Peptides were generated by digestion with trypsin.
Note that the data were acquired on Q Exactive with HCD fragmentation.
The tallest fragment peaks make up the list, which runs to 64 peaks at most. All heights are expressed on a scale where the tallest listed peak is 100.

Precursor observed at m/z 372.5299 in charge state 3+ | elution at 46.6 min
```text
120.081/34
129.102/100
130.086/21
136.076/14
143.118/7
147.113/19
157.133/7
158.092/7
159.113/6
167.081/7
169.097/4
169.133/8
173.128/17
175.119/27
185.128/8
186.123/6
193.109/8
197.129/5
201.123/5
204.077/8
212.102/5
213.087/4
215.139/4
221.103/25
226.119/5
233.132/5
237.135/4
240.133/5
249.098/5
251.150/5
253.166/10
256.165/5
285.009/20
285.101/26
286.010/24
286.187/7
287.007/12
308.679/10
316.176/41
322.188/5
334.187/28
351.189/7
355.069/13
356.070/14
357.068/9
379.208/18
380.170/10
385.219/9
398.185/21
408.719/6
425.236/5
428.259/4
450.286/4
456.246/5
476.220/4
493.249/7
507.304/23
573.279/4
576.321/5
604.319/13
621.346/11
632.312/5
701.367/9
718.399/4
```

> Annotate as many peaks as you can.
* 147.113 = y1
* 450.286 = y3
* 507.304 = y4
* 621.346 = y5
* 718.399 = y6
* 285.101 = b2
* 398.185 = b3
* 129.102 = y1-H2O
* 130.086 = y1-NH3
* 286.187 = y2-NH3
* 604.319 = y5-NH3
* 701.367 = y6-NH3
* 351.189 = y6-NH3++
* 221.103 = b2-CH4SO
* 334.187 = b3-CH4SO
* 120.081 = Imm-F

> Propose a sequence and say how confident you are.
#1 HM[+15.9949]LPNGFRK	0.99

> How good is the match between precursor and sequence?
m/z calculated: 372.5308. Resulting error: -2.4 ppm.

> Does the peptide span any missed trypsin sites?
Yes; the enzyme missed 1, after R8.

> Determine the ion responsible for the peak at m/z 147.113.
The ion y1 accounts for m/z 147.113: the last residue (K), charge 1+.

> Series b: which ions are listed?
b2 and b3.